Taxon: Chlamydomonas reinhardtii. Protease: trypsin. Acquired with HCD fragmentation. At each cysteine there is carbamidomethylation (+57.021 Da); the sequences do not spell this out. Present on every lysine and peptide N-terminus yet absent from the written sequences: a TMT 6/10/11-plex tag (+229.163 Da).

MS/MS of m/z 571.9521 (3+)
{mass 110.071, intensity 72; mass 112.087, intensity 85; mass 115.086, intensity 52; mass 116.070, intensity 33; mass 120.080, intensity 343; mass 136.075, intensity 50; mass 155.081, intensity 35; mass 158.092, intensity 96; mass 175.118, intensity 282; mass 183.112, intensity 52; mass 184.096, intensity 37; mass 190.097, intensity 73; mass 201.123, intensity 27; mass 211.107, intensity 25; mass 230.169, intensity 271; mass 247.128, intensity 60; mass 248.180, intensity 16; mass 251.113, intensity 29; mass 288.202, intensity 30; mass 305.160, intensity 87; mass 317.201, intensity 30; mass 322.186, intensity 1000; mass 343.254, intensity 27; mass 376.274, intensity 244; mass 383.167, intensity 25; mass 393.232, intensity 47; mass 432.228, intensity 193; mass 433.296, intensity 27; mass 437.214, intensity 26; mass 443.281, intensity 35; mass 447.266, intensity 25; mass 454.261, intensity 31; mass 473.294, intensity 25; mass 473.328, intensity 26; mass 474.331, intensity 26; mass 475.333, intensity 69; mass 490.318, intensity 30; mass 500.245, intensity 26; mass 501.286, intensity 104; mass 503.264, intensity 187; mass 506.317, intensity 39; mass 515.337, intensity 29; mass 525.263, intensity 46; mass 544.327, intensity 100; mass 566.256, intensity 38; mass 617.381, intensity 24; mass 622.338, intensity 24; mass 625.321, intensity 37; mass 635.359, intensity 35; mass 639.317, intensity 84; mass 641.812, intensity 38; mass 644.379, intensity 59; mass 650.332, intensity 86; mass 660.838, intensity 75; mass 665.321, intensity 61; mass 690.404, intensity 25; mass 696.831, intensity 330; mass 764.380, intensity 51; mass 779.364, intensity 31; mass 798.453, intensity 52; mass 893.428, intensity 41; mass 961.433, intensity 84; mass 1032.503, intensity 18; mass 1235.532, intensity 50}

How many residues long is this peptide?
Its length is 12 residues.

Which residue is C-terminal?
R, that is, arginine.

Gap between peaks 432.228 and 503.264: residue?
Difference 71.036, in line with alanine (A) (residue mass 71.037).

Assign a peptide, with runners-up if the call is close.
SDAFNERVEDFR, probability 99%

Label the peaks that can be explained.
ion	m/z
y2	322.186
Imm-F	120.080
b10++	696.831
y1	175.118
intact tag	230.169
b2	432.228
b3	503.264
y1-NH3	158.092
y2-NH3	305.160
b4	650.332
Imm-R-NH3	112.087
b9++	639.317
y5	665.321
b5	764.380
b7++	525.263
y10++	641.812
y4	566.256
b1	317.201
y3	437.214
int RVED	500.245
a4	622.338

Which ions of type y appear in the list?
y1, y2, y3, y4, y5 and y10.